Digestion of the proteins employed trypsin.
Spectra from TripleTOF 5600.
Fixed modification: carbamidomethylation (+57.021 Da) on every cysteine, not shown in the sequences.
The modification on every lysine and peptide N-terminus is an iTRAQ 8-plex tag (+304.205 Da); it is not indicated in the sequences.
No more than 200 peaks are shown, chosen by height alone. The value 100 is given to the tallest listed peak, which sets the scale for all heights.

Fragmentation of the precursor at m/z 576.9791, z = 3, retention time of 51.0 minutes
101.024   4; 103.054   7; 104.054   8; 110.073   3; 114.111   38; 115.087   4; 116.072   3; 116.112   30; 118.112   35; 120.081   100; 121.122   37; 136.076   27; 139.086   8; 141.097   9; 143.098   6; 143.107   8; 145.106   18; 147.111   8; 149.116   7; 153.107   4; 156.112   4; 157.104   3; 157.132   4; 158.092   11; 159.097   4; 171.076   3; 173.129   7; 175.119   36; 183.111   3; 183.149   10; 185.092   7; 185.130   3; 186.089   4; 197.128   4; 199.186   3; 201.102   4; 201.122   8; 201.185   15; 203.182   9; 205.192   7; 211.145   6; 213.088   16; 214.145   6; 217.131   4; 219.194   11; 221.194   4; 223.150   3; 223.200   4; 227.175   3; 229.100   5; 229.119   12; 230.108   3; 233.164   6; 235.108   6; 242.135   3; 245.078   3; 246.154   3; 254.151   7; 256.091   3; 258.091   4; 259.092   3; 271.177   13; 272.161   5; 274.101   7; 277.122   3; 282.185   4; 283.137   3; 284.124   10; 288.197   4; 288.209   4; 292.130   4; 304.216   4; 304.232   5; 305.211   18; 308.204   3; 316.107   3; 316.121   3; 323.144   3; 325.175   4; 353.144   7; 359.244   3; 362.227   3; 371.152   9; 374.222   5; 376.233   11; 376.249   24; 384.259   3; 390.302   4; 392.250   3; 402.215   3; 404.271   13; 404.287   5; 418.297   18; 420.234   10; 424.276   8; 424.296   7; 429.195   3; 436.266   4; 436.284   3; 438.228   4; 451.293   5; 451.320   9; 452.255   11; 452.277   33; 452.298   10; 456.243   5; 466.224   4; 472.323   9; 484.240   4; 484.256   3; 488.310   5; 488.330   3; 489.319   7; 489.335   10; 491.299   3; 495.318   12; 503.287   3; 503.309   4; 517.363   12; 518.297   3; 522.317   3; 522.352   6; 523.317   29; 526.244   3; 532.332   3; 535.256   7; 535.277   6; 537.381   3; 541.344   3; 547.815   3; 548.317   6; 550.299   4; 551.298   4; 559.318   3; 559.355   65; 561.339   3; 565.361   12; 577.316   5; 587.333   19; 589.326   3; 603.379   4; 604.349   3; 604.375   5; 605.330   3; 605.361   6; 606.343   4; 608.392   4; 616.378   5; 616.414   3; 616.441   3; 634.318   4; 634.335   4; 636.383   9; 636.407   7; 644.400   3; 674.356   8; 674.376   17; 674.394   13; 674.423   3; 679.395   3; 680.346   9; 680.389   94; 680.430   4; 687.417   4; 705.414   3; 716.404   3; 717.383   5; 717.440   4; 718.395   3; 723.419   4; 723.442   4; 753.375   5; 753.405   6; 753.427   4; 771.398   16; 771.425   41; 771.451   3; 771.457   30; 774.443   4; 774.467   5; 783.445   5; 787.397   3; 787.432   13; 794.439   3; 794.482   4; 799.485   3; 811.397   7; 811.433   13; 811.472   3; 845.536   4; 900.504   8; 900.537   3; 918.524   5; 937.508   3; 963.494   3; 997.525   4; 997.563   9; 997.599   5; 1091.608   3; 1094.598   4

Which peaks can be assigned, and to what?
  175.119 y1
  288.197 y2
  488.310 y4
  559.355 y5
  674.376 y6
  771.425 y7
  452.277 b1
  565.361 b2
  680.389 b3
  811.433 b4
  158.092 y1-NH3
  271.177 y2-NH3
  384.259 y3-NH3
  541.344 y5-H2O
  753.427 y7-H2O
  900.504 y8-H2O
  424.276 a1
  256.091 int DAS-H2O
  272.161 int ASL
  274.101 int DAS
  284.124 int PDA
  371.152 int PDAS
  484.240 int PDASL
  104.054 Imm-M
  305.211 intact tag
  114.111 reporter ion
  116.112 reporter ion
  118.112 reporter ion
  121.122 reporter ion

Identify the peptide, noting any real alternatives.
FIDMFPDASLIR, 0.99

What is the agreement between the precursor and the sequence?
Taking 576.9814 as the calculated m/z, the error equals -4.0 ppm.

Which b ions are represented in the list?
b1, b2, b3 and b4.